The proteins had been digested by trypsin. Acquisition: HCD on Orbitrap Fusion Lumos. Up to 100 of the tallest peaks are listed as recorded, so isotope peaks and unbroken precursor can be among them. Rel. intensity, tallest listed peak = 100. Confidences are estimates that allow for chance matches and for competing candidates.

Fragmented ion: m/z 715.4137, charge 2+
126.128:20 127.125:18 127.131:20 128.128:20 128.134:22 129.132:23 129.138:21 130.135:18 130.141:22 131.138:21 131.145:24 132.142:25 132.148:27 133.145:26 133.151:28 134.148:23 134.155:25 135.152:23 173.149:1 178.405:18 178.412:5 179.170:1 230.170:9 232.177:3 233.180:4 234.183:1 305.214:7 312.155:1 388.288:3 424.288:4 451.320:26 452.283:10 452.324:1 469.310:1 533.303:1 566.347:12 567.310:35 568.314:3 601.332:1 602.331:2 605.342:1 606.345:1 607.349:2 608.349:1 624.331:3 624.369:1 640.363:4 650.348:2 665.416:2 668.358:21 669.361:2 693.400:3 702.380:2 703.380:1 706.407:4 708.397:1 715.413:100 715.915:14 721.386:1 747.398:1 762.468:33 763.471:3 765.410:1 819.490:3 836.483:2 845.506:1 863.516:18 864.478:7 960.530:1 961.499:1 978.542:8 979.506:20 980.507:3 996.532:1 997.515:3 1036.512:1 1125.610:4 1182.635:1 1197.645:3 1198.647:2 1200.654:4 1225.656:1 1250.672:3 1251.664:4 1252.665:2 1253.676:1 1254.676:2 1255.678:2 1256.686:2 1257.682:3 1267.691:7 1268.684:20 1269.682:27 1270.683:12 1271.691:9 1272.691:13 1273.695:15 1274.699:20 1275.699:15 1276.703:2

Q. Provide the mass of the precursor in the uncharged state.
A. Result 1428.813 Da; calc: (m/z − 1.00728) × 2.

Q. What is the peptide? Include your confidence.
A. (tmtpro)-FDTPVDK(tmtpro)
Reliability: almost certain

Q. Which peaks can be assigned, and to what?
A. parent²⁺ 715.41, b2 567.31, y4 762.47, tag reporter 133.15, tag reporter 132.15, tag reporter 133.15, y1 451.32, tag reporter 132.14, tag reporter 134.16, tag reporter 131.15, tag reporter 135.15, tag reporter 134.15, tag reporter 129.13, tag reporter 130.14, tag reporter 128.13, tag reporter 129.14, b3 668.36, tag reporter 131.14, b6 979.51, tag reporter 127.13, tag reporter 128.13, tag reporter 126.13, y5 863.52, tag reporter 130.14, tag reporter 127.13, parent²⁺+i 715.92, y2 566.35, b1 452.28, y6 978.54, whole tag 305.21, b5 864.48, parent-H2O²⁺ 706.41, a1 424.29, a3 640.36, b6+i 980.51, y4+i 763.47, b2+i 568.31, a5 836.48, y3 665.42, b3+i 669.36, b3-H2O 650.35, b4 765.41, y5-H2O 845.51, y1+i 452.32, int PVD 312.16, y6-H2O 960.53, b4-H2O 747.40, b6-H2O 961.50

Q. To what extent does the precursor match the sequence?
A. The error is +1.3 ppm relative to the theoretical m/z of 715.4128.